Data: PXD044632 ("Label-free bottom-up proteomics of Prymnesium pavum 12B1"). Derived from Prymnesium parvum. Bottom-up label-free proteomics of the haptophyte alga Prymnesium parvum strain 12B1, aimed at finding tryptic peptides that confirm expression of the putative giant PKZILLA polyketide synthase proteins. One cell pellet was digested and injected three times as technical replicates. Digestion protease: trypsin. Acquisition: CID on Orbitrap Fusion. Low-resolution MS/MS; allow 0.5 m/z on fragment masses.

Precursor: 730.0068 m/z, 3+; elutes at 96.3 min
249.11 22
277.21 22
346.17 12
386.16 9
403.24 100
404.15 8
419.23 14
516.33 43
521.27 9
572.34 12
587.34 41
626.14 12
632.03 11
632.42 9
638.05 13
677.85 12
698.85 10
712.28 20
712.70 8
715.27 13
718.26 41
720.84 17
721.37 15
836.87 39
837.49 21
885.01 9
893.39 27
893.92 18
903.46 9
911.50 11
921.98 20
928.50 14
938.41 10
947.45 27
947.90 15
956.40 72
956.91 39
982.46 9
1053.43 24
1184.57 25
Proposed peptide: YLPNMEYAAMTSTQALGNGR, 99%
Modifications: none
Elemental formula: C93H146N26O31S2
Calculated mass: 2187.0089 Da
Matched intensity: 64%
Backbone bonds with an ion: 11 of 19
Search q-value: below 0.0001
Source protein: Pyruvate phosphate dikinase AMP/ATP-binding domain-containing protein (AB1Y20_016563, A0AB34IA73)
Protein positions: 911-930
Organism: Prymnesium parvum
Residues whose order the peaks leave open: Y1-L2, P3-E6, S12-Q14, N18-R20
Assignments: y4 (403.24), y18(2+) (956.40), y5 (516.33), y6 (587.34), b15(2+) (836.87), y18-H2O(2+) (947.45), b7-H2O or b16(2+) (893.39), b10 (1184.57), b9 (1053.43), b2 (277.21), a2 (249.11), b17(2+) (921.98), y14(2+) (720.84), y3 (346.17), b12-H2O(2+) (677.85), b7 (911.50), y9 (903.46), y4-NH3 (386.16), b8 (982.46), y4 13C (404.15)